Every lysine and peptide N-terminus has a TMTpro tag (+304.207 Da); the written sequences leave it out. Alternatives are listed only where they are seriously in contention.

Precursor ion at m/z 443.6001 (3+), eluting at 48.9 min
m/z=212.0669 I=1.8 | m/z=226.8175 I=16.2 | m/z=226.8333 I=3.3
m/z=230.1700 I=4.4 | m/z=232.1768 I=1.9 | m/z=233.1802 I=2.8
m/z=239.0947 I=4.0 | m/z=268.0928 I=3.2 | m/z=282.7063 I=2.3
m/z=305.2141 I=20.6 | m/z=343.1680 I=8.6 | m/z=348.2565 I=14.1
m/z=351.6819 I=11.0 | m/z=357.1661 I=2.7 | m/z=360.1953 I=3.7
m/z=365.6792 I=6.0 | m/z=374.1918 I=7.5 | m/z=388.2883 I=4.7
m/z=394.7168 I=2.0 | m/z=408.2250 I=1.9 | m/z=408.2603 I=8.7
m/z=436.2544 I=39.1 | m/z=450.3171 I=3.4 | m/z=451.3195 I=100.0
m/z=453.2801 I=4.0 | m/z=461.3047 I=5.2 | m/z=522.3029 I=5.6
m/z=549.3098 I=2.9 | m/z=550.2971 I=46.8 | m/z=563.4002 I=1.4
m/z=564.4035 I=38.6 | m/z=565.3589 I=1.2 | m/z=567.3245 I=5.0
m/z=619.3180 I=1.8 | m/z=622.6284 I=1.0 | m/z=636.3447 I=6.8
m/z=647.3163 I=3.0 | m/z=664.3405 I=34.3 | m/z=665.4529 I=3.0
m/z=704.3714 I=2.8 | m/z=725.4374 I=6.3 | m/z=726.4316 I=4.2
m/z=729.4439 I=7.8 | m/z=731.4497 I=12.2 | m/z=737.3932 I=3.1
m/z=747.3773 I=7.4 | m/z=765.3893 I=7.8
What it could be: {"MGNGTIK": "high"}
Mods: only the fixed ones
Matched intensity: 56%
Cleavages seen: 4 of 6
Measured neutral mass: 1327.778 Da
Order not fixed by the main ion series: G2-G4
Explained peaks: 451.32 (y1), 436.25 (b1), 564.40 (y2), 664.34 (b4), 305.21 (whole tag), 408.26 (a1), 765.39 (b5), 747.38 (b5-H2O), 636.34 (a4), 737.39 (a5), 665.45 (y3), 647.32 (b4-NH3), 282.71 (y2++)

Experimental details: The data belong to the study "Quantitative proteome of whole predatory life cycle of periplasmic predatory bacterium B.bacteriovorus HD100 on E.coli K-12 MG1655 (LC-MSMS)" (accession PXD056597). Organism(s): Bdellovibrio bacteriovorus HD100. Experimental condition: strain: HD100 and K-12 MG1655; material: cell pellet; genotype: wild type; medium: Ca/HEPES buffer. The proteins were cleaved with trypsin. What were the spectra measured on? Orbitrap Fusion Lumos.